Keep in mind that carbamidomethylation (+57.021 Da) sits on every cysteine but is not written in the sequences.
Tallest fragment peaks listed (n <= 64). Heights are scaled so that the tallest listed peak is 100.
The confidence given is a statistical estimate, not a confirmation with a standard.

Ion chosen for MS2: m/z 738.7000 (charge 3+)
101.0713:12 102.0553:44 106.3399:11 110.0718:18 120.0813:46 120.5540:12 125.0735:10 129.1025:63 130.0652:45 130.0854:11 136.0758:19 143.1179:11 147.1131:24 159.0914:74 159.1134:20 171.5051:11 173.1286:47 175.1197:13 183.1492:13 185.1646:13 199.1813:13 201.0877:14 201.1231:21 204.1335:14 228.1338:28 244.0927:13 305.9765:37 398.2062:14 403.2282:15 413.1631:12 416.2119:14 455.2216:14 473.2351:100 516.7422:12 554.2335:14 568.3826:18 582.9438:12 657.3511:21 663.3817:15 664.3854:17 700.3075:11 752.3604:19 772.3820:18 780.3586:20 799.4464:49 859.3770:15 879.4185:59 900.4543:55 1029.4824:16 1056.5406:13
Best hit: KGAVLVCAWAEEGADALGPDGK [good, 90%]
Formula: C96H152N26O32S
Calculated mass: 2213.0787 Da
Explained intensity: 44%
Organism: Homo sapiens
Observed mass: 2213.078 Da
Order not fixed by the main ion series: K1-V6, C7-A8, W9-E11, E12-A14, A16-L17, P19-D20
Marked peaks:
101.0713 12 ?
102.0553 44 imm E
106.3399 11 ?
110.0718 18 ?
120.0813 46 ?
120.5540 12 ?
125.0735 10 ?
129.1025 63 y(1)-18
130.0652 45 ?
130.0854 11 y(1)-17
136.0758 19 ?
143.1179 11 ?
147.1131 24 y(1)
159.0914 74 imm W
159.1134 20 ?
171.5051 11 ?
173.1286 47 ?
175.1197 13 ?
183.1492 13 ?
185.1646 13 ?
199.1813 13 ?
201.0877 14 ?
201.1231 21 ?
204.1335 14 y(2)
228.1338 28 int. GAV
244.0927 13 int. GAD
305.9765 37 ?
398.2062 14 y(4)-18
403.2282 15 ?
413.1631 12 ?
416.2119 14 y(4)
455.2216 14 y(5)-18
473.2351 100 y(5)
516.7422 12 ?
554.2335 14 ?
568.3826 18 b(6)
582.9438 12 ?
657.3511 21 y(7)
663.3817 15 ?
664.3854 17 ?
700.3075 11 ?
752.3604 19 ?
772.3820 18 y(8)
780.3586 20 ?
799.4464 49 b(8)
859.3770 15 ?
879.4185 59 ?
900.4543 55 ?
1029.4824 16 y(11)
1056.5406 13 ?

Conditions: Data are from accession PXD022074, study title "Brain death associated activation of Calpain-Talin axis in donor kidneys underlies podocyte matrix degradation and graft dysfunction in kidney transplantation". Derived from Homo sapiens. The sample: run type: fraction series; material: kidney cortex biopsy, pooled; fraction: gel slice 17. Proteins were cut into peptides with trypsin. Measurements were performed with Q Exactive HF as the instrument.